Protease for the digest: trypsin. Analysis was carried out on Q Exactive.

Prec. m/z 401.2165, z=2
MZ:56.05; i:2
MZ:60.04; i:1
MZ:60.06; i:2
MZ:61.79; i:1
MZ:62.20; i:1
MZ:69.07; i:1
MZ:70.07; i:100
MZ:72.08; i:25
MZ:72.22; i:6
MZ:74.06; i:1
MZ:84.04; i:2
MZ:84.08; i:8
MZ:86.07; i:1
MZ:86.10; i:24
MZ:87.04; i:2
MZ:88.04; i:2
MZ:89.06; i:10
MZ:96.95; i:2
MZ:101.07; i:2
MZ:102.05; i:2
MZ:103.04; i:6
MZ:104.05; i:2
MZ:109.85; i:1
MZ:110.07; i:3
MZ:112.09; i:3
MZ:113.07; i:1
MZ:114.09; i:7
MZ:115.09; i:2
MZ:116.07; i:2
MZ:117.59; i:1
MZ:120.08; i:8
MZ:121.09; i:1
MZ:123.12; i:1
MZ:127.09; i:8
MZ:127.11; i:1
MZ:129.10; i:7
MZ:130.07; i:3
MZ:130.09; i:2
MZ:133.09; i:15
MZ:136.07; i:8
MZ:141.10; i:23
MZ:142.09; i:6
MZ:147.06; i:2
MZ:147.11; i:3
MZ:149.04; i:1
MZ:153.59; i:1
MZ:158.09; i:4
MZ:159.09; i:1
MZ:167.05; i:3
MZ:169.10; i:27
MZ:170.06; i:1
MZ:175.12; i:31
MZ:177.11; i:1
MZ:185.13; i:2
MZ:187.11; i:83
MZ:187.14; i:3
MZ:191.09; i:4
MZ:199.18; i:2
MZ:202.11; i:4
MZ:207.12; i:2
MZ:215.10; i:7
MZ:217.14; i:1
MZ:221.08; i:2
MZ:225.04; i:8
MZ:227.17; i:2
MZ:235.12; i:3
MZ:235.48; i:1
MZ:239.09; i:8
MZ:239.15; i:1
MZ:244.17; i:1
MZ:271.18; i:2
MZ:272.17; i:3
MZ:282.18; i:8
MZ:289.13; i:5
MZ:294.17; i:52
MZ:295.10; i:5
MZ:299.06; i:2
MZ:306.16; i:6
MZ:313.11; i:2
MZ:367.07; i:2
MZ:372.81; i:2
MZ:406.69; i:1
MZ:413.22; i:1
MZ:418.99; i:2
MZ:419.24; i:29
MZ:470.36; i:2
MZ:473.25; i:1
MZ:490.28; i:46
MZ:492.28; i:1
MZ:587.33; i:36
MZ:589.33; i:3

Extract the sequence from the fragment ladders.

The precursor at m/z 401.2165, charge 2+, has a neutral mass of 800.418 Da.

Reading the y ions from the C-terminus, with water plus a proton (19.018) as the start:
y1 175.12: +156.10 = R
y2 306.16: +131.04 = M
y3 419.24: +113.08 = L/I
y4 490.28: +71.04 = A
y5 587.33: +97.05 = P
Beyond the last y ion, up to the whole peptide (MH+): 214.10 = a gap that may be D + V (this step gives no order)

These singly charged ions give only part of the sequence: (214.10 Da)PALMR. Any L could be I.

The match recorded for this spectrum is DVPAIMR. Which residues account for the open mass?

214.10: DV, 214.095 by calculation
Its calculated mass is 800.421 Da, and the precursor gives 800.418.

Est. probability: 98%
Annotation: 175.12 -> y1, 306.16 -> y2, 419.24 -> y3, 490.28 -> y4, 587.33 -> y5, 294.17 -> y5^2, 215.10 -> b2, 158.09 -> y1-NH3, 289.13 -> y2-NH3, 473.25 -> y4-NH3, 88.04 -> a1, 187.11 -> a2, 141.10 -> int(PA-CO), 169.10 -> int(PA), 185.13 -> int(AI), 282.18 -> int(PAI), 413.22 -> int(PAIM), 70.07 -> immonium P, 72.08 -> immonium V, 86.10 -> immonium L/I, 104.05 -> immonium M, 112.09 -> immonium R-NH3